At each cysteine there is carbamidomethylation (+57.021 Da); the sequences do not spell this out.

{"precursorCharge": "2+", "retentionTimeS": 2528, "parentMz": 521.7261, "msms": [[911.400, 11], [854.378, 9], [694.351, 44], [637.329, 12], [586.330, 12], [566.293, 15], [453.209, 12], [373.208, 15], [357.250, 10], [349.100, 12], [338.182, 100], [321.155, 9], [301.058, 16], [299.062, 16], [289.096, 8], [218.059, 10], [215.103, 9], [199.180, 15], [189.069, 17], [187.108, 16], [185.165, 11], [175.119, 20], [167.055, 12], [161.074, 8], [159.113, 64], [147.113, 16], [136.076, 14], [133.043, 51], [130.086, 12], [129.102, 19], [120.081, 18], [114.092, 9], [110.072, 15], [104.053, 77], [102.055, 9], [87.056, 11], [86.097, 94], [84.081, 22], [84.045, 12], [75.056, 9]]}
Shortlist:
1) MGCGALDYR | 0.99
PTMs: only the fixed ones; Chemical formula: C42H67N13O14S2; Mass error: +0.4 ppm; Matched intensity: 60%; Bonds covered: 8 of 8; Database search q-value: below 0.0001; From protein: Presequence protease, mitochondrial (pitrm1, A0A8C4IBN6); Protein's organism: Dicentrarchus labrax; Measured neutral mass: 1041.438 Da; Residues whose order the peaks leave open: none
Matched peaks: imm. L/I (86.097), imm. M (104.053), imm. C(cam) (133.043), imm. Y (136.076), a2 (161.074), y1 (175.119), b2 (189.069), int(GC) (218.059), int(CGA) (289.096), y2-NH3 (321.155), y2 (338.182), b3 (349.100), y3 (453.209), y4 (566.293), y5 (637.329), y6 (694.351), y7 (854.378), y8 (911.400)

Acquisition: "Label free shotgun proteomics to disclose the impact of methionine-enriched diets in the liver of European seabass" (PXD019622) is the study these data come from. Biological source: Dicentrarchus labrax. Recorded for this sample: material: liver; time: 85 days of feeding. Protein cleavage by trypsin. Instrument | Q Exactive.